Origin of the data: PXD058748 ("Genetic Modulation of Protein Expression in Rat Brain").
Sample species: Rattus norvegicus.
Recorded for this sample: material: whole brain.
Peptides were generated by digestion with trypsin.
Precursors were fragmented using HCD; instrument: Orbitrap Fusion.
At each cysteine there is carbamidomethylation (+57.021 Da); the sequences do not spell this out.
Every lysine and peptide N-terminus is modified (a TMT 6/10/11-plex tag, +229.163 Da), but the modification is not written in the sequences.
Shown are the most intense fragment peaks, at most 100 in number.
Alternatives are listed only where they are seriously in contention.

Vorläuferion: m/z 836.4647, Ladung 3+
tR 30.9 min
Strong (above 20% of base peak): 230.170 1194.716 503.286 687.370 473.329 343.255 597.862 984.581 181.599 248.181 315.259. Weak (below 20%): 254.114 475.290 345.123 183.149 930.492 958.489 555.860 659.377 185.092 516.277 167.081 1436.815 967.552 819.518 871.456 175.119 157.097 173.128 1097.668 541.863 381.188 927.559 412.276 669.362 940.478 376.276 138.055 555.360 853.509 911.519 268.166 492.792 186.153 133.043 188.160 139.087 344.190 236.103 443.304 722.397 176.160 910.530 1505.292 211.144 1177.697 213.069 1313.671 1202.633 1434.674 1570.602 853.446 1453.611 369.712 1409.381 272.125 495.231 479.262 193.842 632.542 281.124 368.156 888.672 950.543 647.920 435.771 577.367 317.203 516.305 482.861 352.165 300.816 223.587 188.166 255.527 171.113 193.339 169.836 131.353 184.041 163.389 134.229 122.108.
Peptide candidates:
* LCPSPSSLGGQPLGGPGSRPK: 99%
Molecular formula: C103[13C]8H185N29[15N]2O32S
Precursor error: -0.4 ppm
Matched intensity: 68%
Bonds covered: 13 of 20
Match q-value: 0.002
Measured neutral mass: 2506.372 Da
Order not fixed by the main ion series: P3-S4, P5-S6, G9-Q11, P16-R19
Assigned peaks:
| m/z | ion |
|---|---|
| 230.170 | intact tag |
| 1194.716 | y10 |
| 503.286 | b2 |
| 687.370 | b4 |
| 473.329 | y2 |
| 343.255 | b1 |
| 597.862 | y10(2+) |
| 984.581 | y8 |
| 315.259 | a1 |
| 254.114 | internal-SPS-H2O |
| 475.290 | a2 |
| 345.123 | internal-CPS |
| 183.149 | internal-PL-CO |
| 930.492 | a7 |
| 958.489 | b7 |
| 659.377 | a4 |
| 185.092 | internal-PS |
| 167.081 | internal-PS-H2O |
| 1436.815 | y13 |
| 967.552 | y8-NH3 |
| 871.456 | b6 |
| 157.097 | internal-PS-CO |
| 1097.668 | y9 |
| 927.559 | y7 |
| 669.362 | b4-H2O |
| 940.478 | b7-H2O |
| 376.276 | y1 |
| 853.509 | y6-NH3 |
| 268.166 | internal-PLG |
| 492.792 | y8(2+) |
| 133.043 | imm. C(cam) |
| 910.530 | y7-NH3 |
| 211.144 | internal-PL |
| 1177.697 | y10-NH3 |
| 1313.671 | b11 |
| 853.446 | b6-H2O |
| 272.125 | internal-SPS |
| 479.262 | internal-PLGGPG |
| 435.771 | y6(2+) |
| 171.113 | internal-LG |